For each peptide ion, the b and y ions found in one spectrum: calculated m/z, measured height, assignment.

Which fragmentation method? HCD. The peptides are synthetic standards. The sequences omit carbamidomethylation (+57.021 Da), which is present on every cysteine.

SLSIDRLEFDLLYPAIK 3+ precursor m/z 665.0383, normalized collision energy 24
147.113 = 2 [y1];
201.123 = 27 [b2];
260.197 = 2 [y2];
288.155 = 4 [b3];
428.287 = 12 [y4];
588.798 = 7 [b10^2];
591.350 = 20 [y5];
645.340 = 5 [b11^2];
701.882 = 2 [b12^2];
704.434 = 18 [y6];
796.938 = 9 [y13^2];
817.518 = 6 [y7];
853.480 = 11 [y14^2];
896.996 = 100 [y15^2];
914.494 = 7 [b8];
932.545 = 4 [y8];
1061.563 = 3 [b9];
1079.614 = 3 [y9];
1176.589 = 7 [b10];
1289.674 = 4 [b11]

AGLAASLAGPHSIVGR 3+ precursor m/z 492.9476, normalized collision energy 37
129.066 = 13 [b2];
175.119 = 14 [y1];
232.140 = 20 [y2];
242.150 = 74 [b3];
313.187 = 14 [b4];
331.209 = 21 [y3];
334.696 = 36 [y6^2];
383.222 = 36 [y7^2];
384.224 = 4 [b5];
411.733 = 58 [y8^2];
444.293 = 23 [y4];
447.251 = 77 [y9^2];
471.256 = 1 [b6];
503.793 = 30 [y10^2];
531.325 = 80 [y5];
547.309 = 47 [y11^2];
573.817 = 9 [b13^2];
582.828 = 28 [y12^2];
618.346 = 17 [y13^2];
623.351 = 1 [b14^2];
668.384 = 30 [y6];
765.437 = 57 [y7];
822.458 = 100 [y8];
893.495 = 79 [y9];
1006.579 = 12 [y10];
1093.611 = 11 [y11];
1164.648 = 3 [y12];
1235.686 = 1 [y13]

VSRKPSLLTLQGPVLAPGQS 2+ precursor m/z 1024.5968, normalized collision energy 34
106.050 = 3 [y1];
234.108 = 13 [y2];
291.130 = 9 [y3];
343.209 = 5 [b3];
388.183 = 100 [y4];
459.220 = 23 [y5];
471.304 = 10 [b4];
612.377 = 5 [b11^2];
640.888 = 6 [b12^2];
689.414 = 5 [b13^2];
738.948 = 20 [b14^2];
795.490 = 3 [b15^2];
831.009 = 5 [b16^2];
881.557 = 10 [b8];
982.604 = 6 [b9];
1095.688 = 11 [b10];
1223.747 = 15 [b11];
1280.769 = 11 [b12];
1476.890 = 7 [b14];
1589.974 = 13 [b15];
1661.011 = 31 [b16]

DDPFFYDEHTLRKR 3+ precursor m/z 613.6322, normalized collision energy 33
175.119 = 14 [y1];
231.061 = 8 [b2];
286.703 = 1 [y4^2];
303.214 = 2 [y2];
328.114 = 6 [b3];
337.227 = 1 [y5^2];
405.756 = 9 [y6^2];
459.315 = 1 [y3];
470.278 = 32 [y7^2];
475.182 = 2 [b4];
527.791 = 11 [y8^2];
572.399 = 1 [y4];
609.323 = 41 [y9^2];
622.251 = 1 [b5];
673.447 = 1 [y5];
682.857 = 100 [y10^2];
756.391 = 67 [y11^2];
804.918 = 34 [y12^2];
810.506 = 1 [y6];
939.548 = 1 [y7];
1054.575 = 1 [y8]

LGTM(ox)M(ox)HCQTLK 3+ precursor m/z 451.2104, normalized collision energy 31
147.113 = 34 [y1];
171.113 = 17 [b2];
260.197 = 9 [y2];
325.171 = 3 [y5^2];
361.245 = 5 [y3];
393.700 = 3 [y6^2];
467.218 = 6 [y7^2];
489.303 = 5 [y4];
540.735 = 12 [y8^2];
591.259 = 25 [y9^2];
603.259 = 3 [b10^2];
619.770 = 100 [y10^2];
649.334 = 13 [y5];
786.393 = 14 [y6];
933.428 = 4 [y7]

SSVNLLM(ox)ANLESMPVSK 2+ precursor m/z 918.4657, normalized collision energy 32
147.113 = 10 [y1];
175.071 = 6 [b2];
234.145 = 29 [y2];
274.140 = 6 [b3];
333.213 = 4 [y3];
388.183 = 19 [b4];
430.266 = 100 [y4];
501.267 = 21 [b5];
561.307 = 13 [y5];
611.794 = 3 [y11^2];
614.351 = 6 [b6];
648.339 = 18 [y6];
761.386 = 4 [b7];
777.381 = 15 [y7];
890.465 = 11 [y8];
1004.508 = 17 [y9];
1075.545 = 22 [y10];
1222.581 = 32 [y11];
1335.665 = 21 [y12];
1448.749 = 4 [y13];
1562.792 = 3 [y14]

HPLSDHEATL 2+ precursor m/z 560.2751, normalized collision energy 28
132.102 = 5 [y1];
233.150 = 26 [y2];
235.119 = 32 [b2];
304.187 = 3 [y3];
344.164 = 19 [b6^2];
348.203 = 2 [b3];
408.685 = 82 [b7^2];
433.229 = 2 [y4];
444.204 = 100 [b8^2];
491.746 = 38 [y9^2];
494.728 = 58 [b9^2];
550.262 = 13 [b5];
570.288 = 5 [y5];
685.315 = 1 [y6];
687.321 = 16 [b6];
772.347 = 8 [y7];
816.363 = 11 [b7];
885.431 = 15 [y8];
887.401 = 12 [b8];
982.484 = 44 [y9]

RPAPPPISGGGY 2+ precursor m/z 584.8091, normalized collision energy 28
182.081 = 54 [y1];
239.103 = 55 [y2];
254.161 = 21 [b2];
296.124 = 20 [y3];
308.682 = 26 [b6^2];
325.198 = 35 [b3];
353.146 = 19 [y4];
365.224 = 6 [b7^2];
408.740 = 11 [b8^2];
422.251 = 15 [b4];
437.251 = 9 [b9^2];
440.178 = 42 [y5];
465.761 = 34 [b10^2];
494.272 = 25 [b11^2];
519.304 = 7 [b5];
553.262 = 1 [y6];
616.357 = 1 [b6];
650.314 = 8 [y7];
729.441 = 100 [b7];
747.367 = 15 [y8];
816.473 = 49 [b8];
844.420 = 27 [y9];
873.494 = 30 [b9];
915.457 = 8 [y10];
930.516 = 42 [b10];
987.537 = 39 [b11]

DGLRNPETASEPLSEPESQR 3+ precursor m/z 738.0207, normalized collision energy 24
175.119 = 1 [y1];
286.140 = 1 [b3];
303.178 = 1 [y2];
308.656 = 9 [y5^2];
390.210 = 3 [y3];
391.693 = 2 [b7^2];
416.693 = 1 [y7^2];
442.217 = 8 [b8^2];
473.235 = 1 [y8^2];
477.736 = 9 [b9^2];
519.252 = 1 [y4];
521.252 = 10 [b10^2];
521.762 = 100 [y9^2];
556.284 = 5 [b5];
585.773 = 10 [b11^2];
586.283 = 7 [y10^2];
616.305 = 48 [y5];
629.799 = 1 [y11^2];
634.299 = 10 [b12^2];
653.337 = 1 [b6];
665.318 = 1 [y12^2];
690.841 = 5 [b13^2];
715.842 = 1 [y13^2];
734.357 = 4 [b14^2];
745.348 = 13 [y6];
782.379 = 10 [b7];
798.879 = 2 [b15^2];
828.889 = 1 [y15^2];
832.380 = 32 [y7];
883.427 = 7 [b8];
945.464 = 7 [y8];
954.464 = 14 [b9];
963.961 = 1 [y17^2];
1041.496 = 7 [b10];
1042.516 = 76 [y9];
1170.539 = 57 [b11];
1171.559 = 33 [y10];
1258.591 = 3 [y11];
1329.628 = 1 [y12];
1380.675 = 1 [b13];
1430.676 = 1 [y13];
1467.707 = 1 [b14];
1596.750 = 2 [b15]